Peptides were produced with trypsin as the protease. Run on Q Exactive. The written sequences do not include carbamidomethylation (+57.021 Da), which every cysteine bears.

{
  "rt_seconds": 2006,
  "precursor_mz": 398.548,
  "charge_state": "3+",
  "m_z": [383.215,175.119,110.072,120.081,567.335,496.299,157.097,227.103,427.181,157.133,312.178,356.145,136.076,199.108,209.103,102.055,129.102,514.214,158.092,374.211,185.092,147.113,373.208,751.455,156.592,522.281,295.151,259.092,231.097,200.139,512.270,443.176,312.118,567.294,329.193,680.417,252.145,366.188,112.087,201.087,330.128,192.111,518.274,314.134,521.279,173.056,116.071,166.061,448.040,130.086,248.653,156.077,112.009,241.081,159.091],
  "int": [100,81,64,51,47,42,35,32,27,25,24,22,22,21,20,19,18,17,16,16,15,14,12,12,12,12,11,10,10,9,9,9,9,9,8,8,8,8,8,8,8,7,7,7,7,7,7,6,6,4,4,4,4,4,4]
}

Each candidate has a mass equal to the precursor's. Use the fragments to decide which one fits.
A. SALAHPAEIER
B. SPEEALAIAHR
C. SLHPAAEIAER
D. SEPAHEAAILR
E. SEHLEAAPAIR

Candidate B. In terms of matched b and y ions, the counts are 2 for A, 14 for B, 1 for C, 2 for D and 1 for E.

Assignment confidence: 0.99
What each peak is: 175.119 y(1), 312.178 y(2), 156.592 y(2)++, 383.215 y(3), 192.111 y(3)++, 496.299 y(4), 248.653 y(4)++, 567.335 y(5), 680.417 y(6), 751.455 y(7), 185.092 b(2), 314.134 b(3), 443.176 b(4), 514.214 b(5), 158.092 y(1)-NH3, 295.151 y(2)-NH3, 366.188 y(3)-NH3, 157.097 a(2), 199.108 internal PE-CO, 201.087 internal EA, 209.103 internal AH, 227.103 internal PE, 231.097 internal EE-CO, 241.081 internal EE-H2O, 259.092 internal EE, 312.118 internal EEA-H2O, 330.128 internal EEA, 356.145 internal PEE, 427.181 internal PEEA, 102.055 Imm-E, 110.072 Imm-H, 112.087 Imm-R-NH3